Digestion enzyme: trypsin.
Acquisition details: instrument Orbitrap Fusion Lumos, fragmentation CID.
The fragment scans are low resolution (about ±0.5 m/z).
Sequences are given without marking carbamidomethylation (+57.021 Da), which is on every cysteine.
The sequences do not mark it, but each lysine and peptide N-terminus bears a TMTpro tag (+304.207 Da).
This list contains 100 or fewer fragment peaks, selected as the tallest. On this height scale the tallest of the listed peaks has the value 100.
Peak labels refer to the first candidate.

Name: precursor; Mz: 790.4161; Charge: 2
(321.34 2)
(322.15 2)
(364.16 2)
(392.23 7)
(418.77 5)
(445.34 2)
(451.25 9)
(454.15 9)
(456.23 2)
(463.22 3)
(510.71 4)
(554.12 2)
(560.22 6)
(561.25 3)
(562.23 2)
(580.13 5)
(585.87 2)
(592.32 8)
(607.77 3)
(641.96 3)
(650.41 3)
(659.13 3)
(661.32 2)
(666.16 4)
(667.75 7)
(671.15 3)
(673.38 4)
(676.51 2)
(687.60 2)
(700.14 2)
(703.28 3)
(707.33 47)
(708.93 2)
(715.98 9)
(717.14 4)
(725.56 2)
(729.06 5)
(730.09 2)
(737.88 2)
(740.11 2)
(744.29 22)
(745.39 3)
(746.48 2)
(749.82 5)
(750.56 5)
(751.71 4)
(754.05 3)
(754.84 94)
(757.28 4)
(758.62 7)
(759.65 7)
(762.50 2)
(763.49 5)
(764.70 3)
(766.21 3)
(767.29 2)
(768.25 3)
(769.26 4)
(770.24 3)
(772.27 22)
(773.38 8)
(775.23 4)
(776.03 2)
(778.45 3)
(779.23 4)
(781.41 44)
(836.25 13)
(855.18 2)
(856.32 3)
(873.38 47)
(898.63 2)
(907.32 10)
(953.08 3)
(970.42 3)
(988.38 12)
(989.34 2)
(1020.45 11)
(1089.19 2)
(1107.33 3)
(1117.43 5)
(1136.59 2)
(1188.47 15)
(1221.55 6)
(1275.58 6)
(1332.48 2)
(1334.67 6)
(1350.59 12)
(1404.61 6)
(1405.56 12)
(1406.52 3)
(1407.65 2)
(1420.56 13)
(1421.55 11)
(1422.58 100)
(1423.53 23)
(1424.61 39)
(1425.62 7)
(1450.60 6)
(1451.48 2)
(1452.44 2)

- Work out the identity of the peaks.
  y5: 560.22
y6 +L: 673.38
y7 +A: 744.29
y8 +E: 873.38
y9 +D: 988.38
y10 +E: 1117.43
y11 +A: 1188.47
b1 +S: 392.23
b2 +A: 463.22
b3 +E: 592.32
b4 +D: 707.33
b5 +E: 836.25
b6 +A: 907.32
b7 +L: 1020.45
b9 +SN: 1221.55
b10 +I: 1334.67
b11 +A: 1405.56
y4-17: 456.23
y8-17: 856.32
y9-18: 970.42
a1: 364.16
p-18^2: 781.41
y7 13C: 745.39
y9 13C: 989.34
b11 13C: 1406.52

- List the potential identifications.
  SAEDEALSNIAR
P(correct): 0.99

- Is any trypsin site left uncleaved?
  It has none.

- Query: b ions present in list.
  b1, b2, b3, b4, b5, b6, b7, b9, b10 and b11.